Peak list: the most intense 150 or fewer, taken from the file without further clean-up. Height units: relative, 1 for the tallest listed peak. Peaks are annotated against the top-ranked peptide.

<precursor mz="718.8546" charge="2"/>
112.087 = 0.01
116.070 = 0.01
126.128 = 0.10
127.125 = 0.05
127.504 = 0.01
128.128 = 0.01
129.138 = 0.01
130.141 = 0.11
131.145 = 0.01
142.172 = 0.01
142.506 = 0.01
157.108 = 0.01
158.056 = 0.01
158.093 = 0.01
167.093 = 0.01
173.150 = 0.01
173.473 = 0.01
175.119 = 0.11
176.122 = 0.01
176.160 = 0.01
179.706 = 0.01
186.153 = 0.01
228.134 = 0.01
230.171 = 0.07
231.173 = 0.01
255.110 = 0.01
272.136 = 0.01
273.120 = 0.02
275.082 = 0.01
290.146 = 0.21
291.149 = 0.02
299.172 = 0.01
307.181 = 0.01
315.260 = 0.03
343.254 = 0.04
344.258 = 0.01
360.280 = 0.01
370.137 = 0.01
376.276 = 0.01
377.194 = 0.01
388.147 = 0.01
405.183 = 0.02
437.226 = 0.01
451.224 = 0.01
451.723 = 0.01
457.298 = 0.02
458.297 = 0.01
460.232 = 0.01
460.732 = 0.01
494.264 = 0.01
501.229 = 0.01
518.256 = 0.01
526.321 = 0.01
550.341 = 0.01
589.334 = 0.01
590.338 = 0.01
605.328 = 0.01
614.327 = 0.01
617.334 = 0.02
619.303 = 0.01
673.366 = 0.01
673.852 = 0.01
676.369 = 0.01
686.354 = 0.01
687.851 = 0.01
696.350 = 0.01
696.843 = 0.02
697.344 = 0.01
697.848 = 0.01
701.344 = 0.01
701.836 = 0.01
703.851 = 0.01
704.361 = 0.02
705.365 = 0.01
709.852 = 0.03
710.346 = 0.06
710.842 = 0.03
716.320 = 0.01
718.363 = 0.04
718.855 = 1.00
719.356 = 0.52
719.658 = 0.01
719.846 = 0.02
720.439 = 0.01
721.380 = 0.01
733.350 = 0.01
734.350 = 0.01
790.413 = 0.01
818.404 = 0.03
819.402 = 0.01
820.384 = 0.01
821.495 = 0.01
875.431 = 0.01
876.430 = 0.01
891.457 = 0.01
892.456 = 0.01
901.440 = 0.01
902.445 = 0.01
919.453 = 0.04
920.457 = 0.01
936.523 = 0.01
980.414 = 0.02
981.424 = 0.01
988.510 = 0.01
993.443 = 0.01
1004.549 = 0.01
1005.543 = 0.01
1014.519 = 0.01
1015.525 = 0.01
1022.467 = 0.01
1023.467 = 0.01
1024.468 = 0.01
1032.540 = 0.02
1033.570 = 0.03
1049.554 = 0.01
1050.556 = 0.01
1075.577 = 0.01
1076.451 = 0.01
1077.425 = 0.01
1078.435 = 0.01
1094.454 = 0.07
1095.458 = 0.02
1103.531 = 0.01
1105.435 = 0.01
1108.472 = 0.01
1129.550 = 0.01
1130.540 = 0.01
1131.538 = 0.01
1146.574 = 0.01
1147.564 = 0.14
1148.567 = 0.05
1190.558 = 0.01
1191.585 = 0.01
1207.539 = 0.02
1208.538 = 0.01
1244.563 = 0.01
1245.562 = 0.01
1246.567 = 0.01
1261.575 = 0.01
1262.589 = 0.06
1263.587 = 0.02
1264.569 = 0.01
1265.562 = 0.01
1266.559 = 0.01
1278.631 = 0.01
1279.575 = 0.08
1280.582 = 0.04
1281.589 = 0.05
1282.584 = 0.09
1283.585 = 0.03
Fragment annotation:
  175.12 y1 +R
  290.15 y2 +D
  518.26 y4 +LD
  619.30 y5 +T
  733.35 y6 +N
  820.38 y7 +S
  980.41 y8 +C[Carbamidomethyl]
  1094.45 y9 +N
  343.25 b1 +[TMT6plex]-I
  457.30 b2 +N
  617.33 b3 +C[Carbamidomethyl]
  704.36 b4 +S
  818.40 b5 +N
  919.45 b6 +T
  1032.54 b7 +L
  1147.56 b8 +D
  1262.59 b9 +D
  157.11 y1-H2O
  158.09 y1-NH3
  272.14 y2-H2O
  273.12 y2-NH3
  388.15 y3-NH3
  501.23 y4-NH3
  716.32 y6-NH3
  1076.45 y9-H2O
  1077.43 y9-NH3
  686.35 b4-H2O
  901.44 b6-H2O
  1014.52 b7-H2O
  1129.55 b8-H2O
  1130.54 b8-NH3
  1245.56 b9-NH3
  315.26 a1
  589.33 a3
  676.37 a4
  790.41 a5
  891.46 a6
  709.85 parent-H2O^2
  710.35 parent-NH3^2
  718.86 parent^2
  275.08 internal-NC[Carbamidomethyl]
  112.09 imm. R-NH3
  230.17 tag ion
  126.13 tag reporter
  127.13 tag reporter
  128.13 tag reporter
  129.14 tag reporter
  130.14 tag reporter
  131.15 tag reporter
  176.12 y1 isotope
  231.17 tag ion isotope
  291.15 y2 isotope
  344.26 b1 isotope
  458.30 b2 isotope
  590.34 a3 isotope
  705.37 b4 isotope
  710.84 parent-NH3^2 isotope
  719.36 parent^2 isotope
  734.35 y6 isotope
  819.40 b5 isotope
  892.46 a6 isotope
  902.45 b6-H2O isotope
  920.46 b6 isotope
  981.42 y8 isotope
  1015.53 b7-H2O isotope
  1078.44 y9-NH3 isotope
  1095.46 y9 isotope
  1131.54 b8-NH3 isotope
  1148.57 b8 isotope
  1246.57 b9-NH3 isotope
  1263.59 b9 isotope
Sequences that fit:
1. [TMT6plex]-INC[Carbamidomethyl]SNTLDDR - 99%
Modifications: a TMT 6/10/11-plex tag on the N-terminus and carbamidomethylation on C3 | Elemental formula: C54[13C]4H98N17[15N]O22S | Calculated monoisotopic mass: 1435.6928 Da | Mass error: +1.3 ppm | Explained intensity: 82% | Bond coverage: 9 of 9

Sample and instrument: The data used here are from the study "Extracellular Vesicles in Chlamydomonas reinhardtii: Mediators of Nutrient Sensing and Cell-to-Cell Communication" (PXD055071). The sample was taken from Chlamydomonas reinhardtii. Sample details: material: extracellular vesicles from culture medium. Proteolysis was carried out with trypsin. For these measurements the instrument was Orbitrap Fusion and fragmentation was done by HCD.